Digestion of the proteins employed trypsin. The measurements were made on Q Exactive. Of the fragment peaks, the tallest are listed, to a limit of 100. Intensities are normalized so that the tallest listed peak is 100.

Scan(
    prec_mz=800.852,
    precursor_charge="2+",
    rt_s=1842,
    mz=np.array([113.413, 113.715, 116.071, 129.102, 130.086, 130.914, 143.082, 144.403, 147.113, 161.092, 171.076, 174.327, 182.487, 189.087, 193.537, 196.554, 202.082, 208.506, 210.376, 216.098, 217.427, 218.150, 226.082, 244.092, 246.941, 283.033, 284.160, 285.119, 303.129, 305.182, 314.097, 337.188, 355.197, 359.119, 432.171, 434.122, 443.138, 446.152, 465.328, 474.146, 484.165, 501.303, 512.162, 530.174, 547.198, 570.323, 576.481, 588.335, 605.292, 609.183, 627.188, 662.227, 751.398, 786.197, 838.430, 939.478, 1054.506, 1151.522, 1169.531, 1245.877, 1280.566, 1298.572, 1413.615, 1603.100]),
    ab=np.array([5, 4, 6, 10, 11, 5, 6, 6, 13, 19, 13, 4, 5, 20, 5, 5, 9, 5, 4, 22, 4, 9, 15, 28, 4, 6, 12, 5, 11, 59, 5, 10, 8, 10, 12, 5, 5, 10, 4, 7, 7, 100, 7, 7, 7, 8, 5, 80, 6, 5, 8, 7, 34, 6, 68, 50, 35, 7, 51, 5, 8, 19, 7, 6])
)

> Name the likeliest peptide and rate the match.
TSNEDDTSYSPVSAK
Estimated probability: 0.99

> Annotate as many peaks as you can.
mz,ion
129.102,y_1-18
130.086,y_1-17
147.113,y_1
161.092,a_2
171.076,b_2-18
189.087,b_2
202.082,int(SN)
216.098,int(NE-28)
218.150,y_2
226.082,int(NE-18)
244.092,int(NE)
284.160,int(SPV)
285.119,b_3-18
303.129,b_3
305.182,y_3
355.197,int(PVSA)
359.119,int(NED)
432.171,b_4
446.152,int(SNED)
474.146,int(NEDD)
501.303,y_5
530.174,b_5-17
547.198,b_5
570.323,y_6-18
588.335,y_6
662.227,b_6
751.398,y_7
838.430,y_8
939.478,y_9
1054.506,y_10
1151.522,y_11-18
1169.531,y_11
1280.566,y_12-18
1298.572,y_12

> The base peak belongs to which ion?
mz=501.303; ion=y_5; description=the last 5 residues (PVSAK), charge 1+

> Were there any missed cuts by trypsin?
Missed cleavages: none.